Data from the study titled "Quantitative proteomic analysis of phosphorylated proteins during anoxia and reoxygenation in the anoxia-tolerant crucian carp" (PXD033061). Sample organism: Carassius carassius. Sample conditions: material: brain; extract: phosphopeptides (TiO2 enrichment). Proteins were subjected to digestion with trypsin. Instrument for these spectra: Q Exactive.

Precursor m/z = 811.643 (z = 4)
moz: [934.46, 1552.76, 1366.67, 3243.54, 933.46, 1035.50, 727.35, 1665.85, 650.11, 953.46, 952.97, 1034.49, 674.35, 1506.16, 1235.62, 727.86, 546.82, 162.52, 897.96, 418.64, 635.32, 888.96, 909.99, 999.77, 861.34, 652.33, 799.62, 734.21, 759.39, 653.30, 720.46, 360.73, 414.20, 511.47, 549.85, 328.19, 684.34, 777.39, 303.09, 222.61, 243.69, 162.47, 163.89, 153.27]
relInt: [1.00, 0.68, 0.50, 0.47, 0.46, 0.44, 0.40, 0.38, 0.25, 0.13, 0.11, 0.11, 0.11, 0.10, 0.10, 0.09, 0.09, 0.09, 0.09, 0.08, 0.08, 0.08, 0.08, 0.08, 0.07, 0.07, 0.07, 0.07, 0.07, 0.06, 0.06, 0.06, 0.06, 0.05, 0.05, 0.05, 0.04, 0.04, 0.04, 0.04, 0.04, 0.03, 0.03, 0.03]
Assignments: 1552.76 is y14 | 1366.67 is y12 | 3243.54 is parent | 727.35 is y13²⁺ | 1665.85 is y15 | 952.97 is y17-NH3²⁺ | 674.35 is y6 | 635.32 is y11²⁺ | 888.96 is y16-NH3²⁺ | 653.30 is b11-NH3²⁺
Proposed peptide: KDDKNEDYQSVQQLVSPQTHQTPSQSQK (60%)